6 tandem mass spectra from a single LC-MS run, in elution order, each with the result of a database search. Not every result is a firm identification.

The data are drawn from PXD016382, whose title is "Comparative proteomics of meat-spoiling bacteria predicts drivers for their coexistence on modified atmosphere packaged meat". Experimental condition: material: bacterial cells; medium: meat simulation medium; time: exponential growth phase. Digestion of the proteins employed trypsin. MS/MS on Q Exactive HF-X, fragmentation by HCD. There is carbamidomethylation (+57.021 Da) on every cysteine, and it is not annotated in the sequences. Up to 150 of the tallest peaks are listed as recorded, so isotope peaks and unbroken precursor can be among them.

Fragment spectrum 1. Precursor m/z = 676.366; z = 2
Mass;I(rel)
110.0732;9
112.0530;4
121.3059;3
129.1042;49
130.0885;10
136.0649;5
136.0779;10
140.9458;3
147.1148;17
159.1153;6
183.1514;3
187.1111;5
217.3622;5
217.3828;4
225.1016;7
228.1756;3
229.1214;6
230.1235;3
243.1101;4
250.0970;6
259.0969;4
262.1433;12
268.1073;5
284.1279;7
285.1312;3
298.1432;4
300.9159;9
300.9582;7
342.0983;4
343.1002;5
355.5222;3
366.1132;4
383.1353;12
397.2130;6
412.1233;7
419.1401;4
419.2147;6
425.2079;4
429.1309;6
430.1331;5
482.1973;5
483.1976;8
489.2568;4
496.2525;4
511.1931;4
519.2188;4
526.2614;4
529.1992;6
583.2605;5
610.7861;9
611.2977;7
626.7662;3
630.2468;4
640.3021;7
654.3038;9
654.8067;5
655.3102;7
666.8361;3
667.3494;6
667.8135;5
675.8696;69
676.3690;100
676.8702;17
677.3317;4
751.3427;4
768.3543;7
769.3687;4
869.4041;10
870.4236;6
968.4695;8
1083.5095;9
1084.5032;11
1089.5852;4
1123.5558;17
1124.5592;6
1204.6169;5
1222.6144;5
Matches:
1) KVNQLQGSAYDK picked at isotope +1 | 0.99
Peak annotations: 147.1148 [y1] | 262.1433 [y2] | 425.2079 [y3] | 640.3021 [y6] | 768.3543 [y7] | 1123.5558 [y10] | 1222.6144 [y11] | 228.1756 [b2] | 1089.5852 [b10] | 1204.6169 [b11] | 129.1042 [y1-H2O] | 130.0885 [y1-NH3] | 751.3427 [y7-NH3] | 496.2525 [y9-H2O²⁺] | 667.3494 [p-NH3²⁺] | 136.0779 [imm Y] | 1124.5592 [y10 isotope]

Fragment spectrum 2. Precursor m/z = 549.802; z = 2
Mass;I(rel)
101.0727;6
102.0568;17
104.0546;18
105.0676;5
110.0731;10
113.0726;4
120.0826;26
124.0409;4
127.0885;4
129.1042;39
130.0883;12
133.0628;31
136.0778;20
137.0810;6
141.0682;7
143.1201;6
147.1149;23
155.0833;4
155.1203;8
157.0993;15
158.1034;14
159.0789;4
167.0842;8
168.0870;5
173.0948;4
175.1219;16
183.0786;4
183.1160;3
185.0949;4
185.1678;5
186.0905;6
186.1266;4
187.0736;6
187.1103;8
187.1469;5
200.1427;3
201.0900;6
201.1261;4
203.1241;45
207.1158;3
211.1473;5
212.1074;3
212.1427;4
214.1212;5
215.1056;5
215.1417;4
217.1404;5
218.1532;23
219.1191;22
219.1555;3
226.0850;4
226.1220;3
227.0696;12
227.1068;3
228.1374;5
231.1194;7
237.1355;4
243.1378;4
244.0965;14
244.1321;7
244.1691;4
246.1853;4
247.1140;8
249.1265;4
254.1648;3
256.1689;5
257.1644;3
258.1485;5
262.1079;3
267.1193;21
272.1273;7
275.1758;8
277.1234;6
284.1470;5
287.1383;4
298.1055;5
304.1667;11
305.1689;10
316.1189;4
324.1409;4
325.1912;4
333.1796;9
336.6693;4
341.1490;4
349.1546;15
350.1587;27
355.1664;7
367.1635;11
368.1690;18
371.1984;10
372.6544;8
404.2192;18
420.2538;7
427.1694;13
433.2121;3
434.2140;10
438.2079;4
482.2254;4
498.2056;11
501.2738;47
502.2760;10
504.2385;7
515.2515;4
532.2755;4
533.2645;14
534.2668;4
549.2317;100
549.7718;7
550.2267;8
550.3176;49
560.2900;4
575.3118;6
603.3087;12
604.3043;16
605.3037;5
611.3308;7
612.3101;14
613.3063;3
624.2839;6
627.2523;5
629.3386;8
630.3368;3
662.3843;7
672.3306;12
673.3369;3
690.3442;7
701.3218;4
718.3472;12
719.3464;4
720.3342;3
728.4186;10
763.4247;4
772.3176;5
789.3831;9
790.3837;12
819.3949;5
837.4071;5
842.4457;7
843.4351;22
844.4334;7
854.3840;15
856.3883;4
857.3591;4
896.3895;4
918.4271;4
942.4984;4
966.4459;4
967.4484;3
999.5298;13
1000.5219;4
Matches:
1) VGVN[Deamidated]VQPEQK | 0.99
Peak annotations: 147.1149 [y1] | 275.1758 [y2] | 404.2192 [y3] | 501.2738 [y4] | 629.3386 [y5] | 843.4351 [y7] | 942.4984 [y8] | 999.5298 [y9] | 157.0993 [b2] | 256.1689 [b3] | 371.1984 [b4] | 130.0883 [y1-NH3] | 257.1644 [y2-H2O] | 258.1485 [y2-NH3] | 612.3101 [y5-NH3] | 129.1042 [a2] | 272.1273 [int(GVN[Deamidated])] | 325.1912 [int(VQP)] | 355.1664 [int(QPE)] | 101.0727 [imm Q] | 102.0568 [imm E] | 502.2760 [y4 isotope] | 630.3368 [y5 isotope] | 844.4334 [y7 isotope]

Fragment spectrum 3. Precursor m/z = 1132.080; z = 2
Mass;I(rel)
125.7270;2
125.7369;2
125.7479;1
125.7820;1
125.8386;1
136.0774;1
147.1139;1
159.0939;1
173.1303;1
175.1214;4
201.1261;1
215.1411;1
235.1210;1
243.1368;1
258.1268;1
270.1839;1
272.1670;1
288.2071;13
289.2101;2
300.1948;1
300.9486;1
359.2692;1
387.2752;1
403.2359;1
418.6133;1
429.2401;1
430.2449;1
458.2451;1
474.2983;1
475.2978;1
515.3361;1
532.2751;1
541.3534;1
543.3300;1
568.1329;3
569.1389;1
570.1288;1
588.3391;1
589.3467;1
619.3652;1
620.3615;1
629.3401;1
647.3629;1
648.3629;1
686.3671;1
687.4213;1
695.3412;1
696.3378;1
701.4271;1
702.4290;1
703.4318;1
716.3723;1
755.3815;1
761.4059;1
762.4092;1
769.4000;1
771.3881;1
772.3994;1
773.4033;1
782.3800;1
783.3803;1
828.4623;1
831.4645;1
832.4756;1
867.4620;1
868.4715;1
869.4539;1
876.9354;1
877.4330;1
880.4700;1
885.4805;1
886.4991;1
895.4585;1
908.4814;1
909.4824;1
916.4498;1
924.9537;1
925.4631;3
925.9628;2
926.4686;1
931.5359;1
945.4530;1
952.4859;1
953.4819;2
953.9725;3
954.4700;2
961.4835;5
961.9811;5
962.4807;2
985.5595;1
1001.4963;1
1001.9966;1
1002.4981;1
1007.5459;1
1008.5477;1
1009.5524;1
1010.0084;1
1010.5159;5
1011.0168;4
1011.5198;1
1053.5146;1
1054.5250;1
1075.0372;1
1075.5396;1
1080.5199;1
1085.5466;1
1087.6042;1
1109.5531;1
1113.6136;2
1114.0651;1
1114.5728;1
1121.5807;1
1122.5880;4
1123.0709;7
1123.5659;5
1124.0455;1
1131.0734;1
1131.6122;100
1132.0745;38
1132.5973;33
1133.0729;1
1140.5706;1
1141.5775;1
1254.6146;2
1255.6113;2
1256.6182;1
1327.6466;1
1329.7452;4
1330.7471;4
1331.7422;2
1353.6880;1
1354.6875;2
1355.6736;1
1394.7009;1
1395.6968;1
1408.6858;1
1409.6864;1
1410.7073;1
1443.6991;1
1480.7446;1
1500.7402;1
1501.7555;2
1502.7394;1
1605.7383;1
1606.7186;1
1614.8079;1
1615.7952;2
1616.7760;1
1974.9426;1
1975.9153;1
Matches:
1) LELGPHNFVN[Deamidated]STGLSYEDIR picked at isotope +1 | 0.85
2) something unlisted | 0.15
Peak annotations: 175.1214 [y1] | 288.2071 [y2] | 403.2359 [y3] | 532.2751 [y4] | 695.3412 [y5] | 782.3800 [y6] | 895.4585 [y7] | 952.4859 [y8] | 1140.5706 [y10] | 1255.6113 [y11] | 1501.7555 [y13] | 1615.7952 [y14] | 876.9354 [y15²⁺] | 925.4631 [y16²⁺] | 953.9725 [y17²⁺] | 1010.5159 [y18²⁺] | 1075.0372 [y19²⁺] | 243.1368 [b2] | 647.3629 [b6] | 761.4059 [b7] | 908.4814 [b8] | 1007.5459 [b9] | 1122.5880 [b10] | 1974.9426 [b18] | 916.4498 [y16-H2O²⁺] | 945.4530 [y17-NH3²⁺] | 1001.4963 [y18-H2O²⁺] | 1001.9966 [y18-NH3²⁺] | 215.1411 [a2] | 619.3652 [a6] | 1123.0709 [p-NH3²⁺] | 136.0774 [imm Y] | 289.2101 [y2 isotope] | 648.3629 [b6 isotope] | 762.4092 [b7 isotope] | 783.3803 [y6 isotope] | 877.4330 [y15²⁺ isotope] | 909.4824 [b8 isotope] | 925.9628 [y16²⁺ isotope] | 926.4686 [y16²⁺ 2nd isotope] | 953.4819 [y8 isotope] | 954.4700 [y17²⁺ isotope] | 1002.4981 [y18-NH3²⁺ isotope] | 1008.5477 [b9 isotope] | 1009.5524 [b9 2nd isotope] | 1011.0168 [y18²⁺ isotope] | 1011.5198 [y18²⁺ 2nd isotope] | 1075.5396 [y19²⁺ isotope] | 1123.5659 [p-NH3²⁺ isotope] | 1141.5775 [y10 isotope] | 1256.6182 [y11 isotope]

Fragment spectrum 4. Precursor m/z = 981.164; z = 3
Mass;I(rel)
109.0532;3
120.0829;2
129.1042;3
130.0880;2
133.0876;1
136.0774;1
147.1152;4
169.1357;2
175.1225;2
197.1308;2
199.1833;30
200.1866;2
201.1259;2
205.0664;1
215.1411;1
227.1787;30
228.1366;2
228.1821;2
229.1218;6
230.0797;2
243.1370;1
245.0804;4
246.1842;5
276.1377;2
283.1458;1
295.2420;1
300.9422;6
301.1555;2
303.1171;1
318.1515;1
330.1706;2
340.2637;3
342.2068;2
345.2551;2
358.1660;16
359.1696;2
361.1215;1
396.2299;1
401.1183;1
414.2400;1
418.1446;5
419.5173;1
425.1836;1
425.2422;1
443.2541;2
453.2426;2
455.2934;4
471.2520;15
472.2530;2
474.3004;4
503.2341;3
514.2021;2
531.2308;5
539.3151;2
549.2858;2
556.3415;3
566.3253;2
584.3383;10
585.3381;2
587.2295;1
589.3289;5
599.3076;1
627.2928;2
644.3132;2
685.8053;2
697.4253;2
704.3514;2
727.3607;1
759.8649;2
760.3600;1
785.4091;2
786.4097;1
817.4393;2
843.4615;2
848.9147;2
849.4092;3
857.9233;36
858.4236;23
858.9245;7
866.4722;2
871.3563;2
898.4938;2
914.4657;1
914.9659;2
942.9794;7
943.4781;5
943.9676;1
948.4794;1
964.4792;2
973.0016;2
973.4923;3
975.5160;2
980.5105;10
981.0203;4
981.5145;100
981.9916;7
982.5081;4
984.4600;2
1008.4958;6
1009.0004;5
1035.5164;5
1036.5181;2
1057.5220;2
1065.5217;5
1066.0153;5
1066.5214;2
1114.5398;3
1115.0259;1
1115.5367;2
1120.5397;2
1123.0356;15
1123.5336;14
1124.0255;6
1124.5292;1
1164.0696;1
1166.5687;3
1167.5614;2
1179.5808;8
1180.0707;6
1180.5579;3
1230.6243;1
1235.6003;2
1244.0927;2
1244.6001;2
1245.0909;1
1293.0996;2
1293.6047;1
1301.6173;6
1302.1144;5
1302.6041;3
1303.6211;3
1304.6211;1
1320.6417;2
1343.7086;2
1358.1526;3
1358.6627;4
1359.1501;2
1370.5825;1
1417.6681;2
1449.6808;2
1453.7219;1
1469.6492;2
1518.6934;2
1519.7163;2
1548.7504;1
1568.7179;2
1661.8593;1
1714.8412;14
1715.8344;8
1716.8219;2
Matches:
1) LIIDELN[Deamidated]NMGIPVTNHMSMLDDEVVK | 0.95
2) LIIDELNN[Deamidated]MGIPVTNHMSMLDDEVVK | 0.05
The site of the modification is ambiguous.
Peak annotations (best match): 147.1152 [y1] | 246.1842 [y2] | 345.2551 [y3] | 474.3004 [y4] | 589.3289 [y5] | 704.3514 [y6] | 817.4393 [y7] | 948.4794 [y8] | 1035.5164 [y9] | 1166.5687 [y10] | 1303.6211 [y11] | 1417.6681 [y12] | 759.8649 [y13²⁺] | 1714.8412 [y15] | 857.9233 [y15²⁺] | 914.4657 [y16²⁺] | 942.9794 [y17²⁺] | 1008.4958 [y18²⁺] | 1065.5217 [y19²⁺] | 1123.0356 [y20²⁺] | 1179.5808 [y21²⁺] | 1244.0927 [y22²⁺] | 1301.6173 [y23²⁺] | 1358.1526 [y24²⁺] | 227.1787 [b2] | 340.2637 [b3] | 455.2934 [b4] | 584.3383 [b5] | 697.4253 [b6] | 129.1042 [y1-H2O] | 130.0880 [y1-NH3] | 848.9147 [y15-H2O²⁺] | 849.4092 [y15-NH3²⁺] | 1235.6003 [y22-NH3²⁺] | 1293.0996 [y23-NH3²⁺] | 566.3253 [b5-H2O] | 199.1833 [a2] | 556.3415 [a5] | 169.1357 [int(PV-CO)] | 197.1308 [int(PV)] | 201.1259 [int(VT)] | 215.1411 [int(EL-CO)] | 229.1218 [int(ID)] | 230.0797 [int(N[Deamidated]N)] | 243.1370 [int(EL)] | 245.0804 [int(DE)] | 303.1171 [int(NMG)] | 342.2068 [int(IID)] | 358.1660 [int(IDE)] | 361.1215 [int(N[Deamidated]NM)] | 418.1446 [int(N[Deamidated]NMG)] | 471.2520 [int(IIDE)] | 549.2858 [int(PVTNH)] | 200.1866 [a2 isotope] | 228.1821 [b2 isotope] | 359.1696 [int(IDE) isotope] | 472.2530 [int(IIDE) isotope] | 585.3381 [b5 isotope] | 760.3600 [y13²⁺ isotope] | 858.4236 [y15²⁺ isotope] | 858.9245 [y15²⁺ 2nd isotope] | 914.9659 [y16²⁺ isotope] | 943.4781 [y17²⁺ isotope] | 1009.0004 [y18²⁺ isotope] | 1036.5181 [y9 isotope] | 1066.0153 [y19²⁺ isotope] | 1066.5214 [y19²⁺ 2nd isotope] | 1123.5336 [y20²⁺ isotope] | 1124.0255 [y20²⁺ 2nd isotope] | 1124.5292 [y20²⁺ 3rd isotope] | 1244.6001 [y22²⁺ isotope] | 1245.0909 [y22²⁺ 2nd isotope] | 1293.6047 [y23-NH3²⁺ isotope] | 1302.1144 [y23²⁺ isotope] | 1304.6211 [y11 isotope] | 1358.6627 [y24²⁺ isotope] | 1715.8344 [y15 isotope]

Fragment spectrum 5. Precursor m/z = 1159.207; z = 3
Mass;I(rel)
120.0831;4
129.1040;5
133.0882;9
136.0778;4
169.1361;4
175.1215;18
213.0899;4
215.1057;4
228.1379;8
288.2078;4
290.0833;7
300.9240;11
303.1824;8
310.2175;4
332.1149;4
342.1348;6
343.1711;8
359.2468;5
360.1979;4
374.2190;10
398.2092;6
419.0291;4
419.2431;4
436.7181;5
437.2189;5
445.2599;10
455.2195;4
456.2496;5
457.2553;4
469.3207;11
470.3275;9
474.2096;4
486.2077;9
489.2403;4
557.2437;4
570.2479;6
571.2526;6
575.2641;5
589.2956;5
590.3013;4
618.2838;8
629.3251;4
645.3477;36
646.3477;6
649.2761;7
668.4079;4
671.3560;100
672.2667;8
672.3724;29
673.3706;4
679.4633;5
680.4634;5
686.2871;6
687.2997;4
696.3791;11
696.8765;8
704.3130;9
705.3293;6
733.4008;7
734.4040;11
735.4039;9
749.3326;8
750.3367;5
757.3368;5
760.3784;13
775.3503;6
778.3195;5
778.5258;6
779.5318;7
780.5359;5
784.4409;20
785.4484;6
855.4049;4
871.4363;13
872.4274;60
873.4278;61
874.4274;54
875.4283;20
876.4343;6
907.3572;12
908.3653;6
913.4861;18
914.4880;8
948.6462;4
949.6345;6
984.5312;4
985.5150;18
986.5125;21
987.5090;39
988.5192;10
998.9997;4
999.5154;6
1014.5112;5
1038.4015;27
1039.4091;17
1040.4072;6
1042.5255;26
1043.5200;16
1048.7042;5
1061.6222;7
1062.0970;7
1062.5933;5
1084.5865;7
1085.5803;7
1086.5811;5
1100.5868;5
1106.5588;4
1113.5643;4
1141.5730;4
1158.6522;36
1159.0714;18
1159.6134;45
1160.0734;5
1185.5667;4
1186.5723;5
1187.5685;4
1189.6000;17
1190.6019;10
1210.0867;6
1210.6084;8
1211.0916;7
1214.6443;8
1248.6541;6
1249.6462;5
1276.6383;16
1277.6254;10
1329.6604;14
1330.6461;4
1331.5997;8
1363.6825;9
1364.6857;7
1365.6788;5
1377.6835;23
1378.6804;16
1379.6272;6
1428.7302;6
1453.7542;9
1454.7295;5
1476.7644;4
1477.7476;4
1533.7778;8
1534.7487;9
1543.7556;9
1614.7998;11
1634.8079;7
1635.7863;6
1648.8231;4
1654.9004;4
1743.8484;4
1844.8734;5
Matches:
1) CEPVYEEMP[Oxidation]GWSEDITGVTSFEELPEAAQR picked at isotope +3 | 0.45
2) CEPVYEEMPGW[Oxidation]SEDITGVTSFEELPEAAQR picked at isotope +3 | 0.30
3) CEPVYEEM[Oxidation]PGWSEDITGVTSFEELPEAAQR picked at isotope +3 | 0.15
The site of the modification is ambiguous.
Peak annotations (best match): 175.1215 [y1] | 303.1824 [y2] | 374.2190 [y3] | 445.2599 [y4] | 671.3560 [y6] | 784.4409 [y7] | 913.4861 [y8] | 1042.5255 [y9] | 1189.6000 [y10] | 1276.6383 [y11] | 1377.6835 [y12] | 1476.7644 [y13] | 1533.7778 [y14] | 1634.8079 [y15] | 290.0833 [b2] | 486.2077 [b4] | 649.2761 [b5] | 778.3195 [b6] | 907.3572 [b7] | 1038.4015 [b8] | 332.1149 [int(SED)] | 360.1979 [int(PVY)] | 489.2403 [int(EPVY)] | 618.2838 [int(PVYEE)] | 749.3326 [int(PVYEEM)] | 120.0831 [imm F] | 136.0778 [imm Y] | 750.3367 [int(PVYEEM) isotope] | 785.4484 [y7 isotope] | 908.3653 [b7 isotope] | 914.4880 [y8 isotope] | 1039.4091 [b8 isotope] | 1040.4072 [b8 2nd isotope] | 1043.5200 [y9 isotope] | 1190.6019 [y10 isotope] | 1378.6804 [y12 isotope]

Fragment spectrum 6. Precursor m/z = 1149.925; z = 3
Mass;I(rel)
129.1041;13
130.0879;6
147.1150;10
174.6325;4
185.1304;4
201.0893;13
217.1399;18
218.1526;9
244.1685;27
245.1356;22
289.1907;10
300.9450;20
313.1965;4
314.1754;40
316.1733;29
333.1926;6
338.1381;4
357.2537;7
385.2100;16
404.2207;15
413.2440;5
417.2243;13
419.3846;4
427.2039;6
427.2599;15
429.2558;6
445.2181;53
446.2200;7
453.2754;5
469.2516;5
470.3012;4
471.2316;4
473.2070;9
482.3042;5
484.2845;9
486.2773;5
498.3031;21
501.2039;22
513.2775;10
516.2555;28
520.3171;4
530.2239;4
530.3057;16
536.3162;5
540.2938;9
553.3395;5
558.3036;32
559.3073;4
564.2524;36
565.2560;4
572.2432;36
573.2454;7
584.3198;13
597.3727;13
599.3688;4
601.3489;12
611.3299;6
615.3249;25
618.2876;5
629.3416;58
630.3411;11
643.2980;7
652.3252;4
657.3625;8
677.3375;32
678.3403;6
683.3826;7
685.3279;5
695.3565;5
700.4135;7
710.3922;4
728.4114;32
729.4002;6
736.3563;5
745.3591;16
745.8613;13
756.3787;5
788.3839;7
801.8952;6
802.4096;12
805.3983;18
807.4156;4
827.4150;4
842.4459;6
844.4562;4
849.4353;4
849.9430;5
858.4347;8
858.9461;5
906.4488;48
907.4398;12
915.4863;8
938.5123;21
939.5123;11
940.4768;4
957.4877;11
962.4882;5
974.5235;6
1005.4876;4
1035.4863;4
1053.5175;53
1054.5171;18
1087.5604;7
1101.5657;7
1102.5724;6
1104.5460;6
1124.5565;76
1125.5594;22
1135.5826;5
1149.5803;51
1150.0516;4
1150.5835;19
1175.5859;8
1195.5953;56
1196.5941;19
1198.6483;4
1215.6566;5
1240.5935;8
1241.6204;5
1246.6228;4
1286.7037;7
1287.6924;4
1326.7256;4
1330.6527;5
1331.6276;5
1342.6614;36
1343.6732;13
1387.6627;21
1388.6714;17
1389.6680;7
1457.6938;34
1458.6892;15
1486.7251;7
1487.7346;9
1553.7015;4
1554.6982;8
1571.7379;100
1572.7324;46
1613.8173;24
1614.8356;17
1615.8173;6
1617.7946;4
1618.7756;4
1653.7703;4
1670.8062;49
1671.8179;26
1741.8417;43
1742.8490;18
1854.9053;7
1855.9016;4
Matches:
1) IGTKPAFEAMQEADLLLMVGNDYPYGTYLPK picked at isotope +2 | 0.90
Peak annotations: 147.1150 [y1] | 244.1685 [y2] | 357.2537 [y3] | 520.3171 [y4] | 938.5123 [y8] | 1101.5657 [y9] | 1330.6527 [y11] | 1387.6627 [y12] | 1486.7251 [y13] | 1617.7946 [y14] | 844.4562 [b8] | 915.4863 [b9] | 652.3252 [b12²⁺] | 745.3591 [b14²⁺] | 801.8952 [b15²⁺] | 858.4347 [b16²⁺] | 129.1041 [y1-H2O] | 130.0879 [y1-NH3] | 685.3279 [y12-H2O²⁺] | 736.3563 [b14-H2O²⁺] | 849.4353 [b16-H2O²⁺] | 906.4488 [b17-NH3²⁺] | 745.8613 [b14²⁺ isotope] | 849.9430 [b16-H2O²⁺ isotope] | 939.5123 [y8 isotope] | 1102.5724 [y9 isotope] | 1388.6714 [y12 isotope] | 1389.6680 [y12 2nd isotope] | 1487.7346 [y13 isotope]